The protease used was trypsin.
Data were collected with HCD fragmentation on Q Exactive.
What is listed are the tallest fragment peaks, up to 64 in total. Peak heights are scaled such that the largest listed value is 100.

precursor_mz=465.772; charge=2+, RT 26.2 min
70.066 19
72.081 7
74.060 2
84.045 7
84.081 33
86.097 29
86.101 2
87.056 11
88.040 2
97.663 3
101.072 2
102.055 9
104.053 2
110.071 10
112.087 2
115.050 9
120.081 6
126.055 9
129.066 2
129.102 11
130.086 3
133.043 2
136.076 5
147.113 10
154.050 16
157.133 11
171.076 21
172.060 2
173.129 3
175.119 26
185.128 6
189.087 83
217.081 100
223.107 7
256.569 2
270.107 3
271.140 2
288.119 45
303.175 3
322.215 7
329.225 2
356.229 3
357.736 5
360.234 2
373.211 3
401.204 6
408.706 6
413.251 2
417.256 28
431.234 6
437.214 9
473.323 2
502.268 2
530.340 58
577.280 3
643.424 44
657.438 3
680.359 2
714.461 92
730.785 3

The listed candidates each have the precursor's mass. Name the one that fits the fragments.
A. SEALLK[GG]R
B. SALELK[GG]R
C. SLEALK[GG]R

Answer: A
In terms of matched b and y ions, the counts are 10 for A, 4 for B and 4 for C.

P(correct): 0.98
Peaks accounted for: b2 at 217.08; y5 at 714.46; a2 at 189.09; y3 at 530.34; b3 at 288.12; y4 at 643.42; immonium L/I at 86.10; y2 at 417.26; y1 at 175.12; internal-AL-CO at 157.13; immonium E at 102.06; y4^2 at 322.22; immonium E-H2O at 84.05; internal-AL at 185.13; b4 at 401.20; y5^2 at 357.74; internal-LK[GG] at 356.23; b3-H2O at 270.11; y6-H2O^2 at 413.25; immonium R-NH3 at 112.09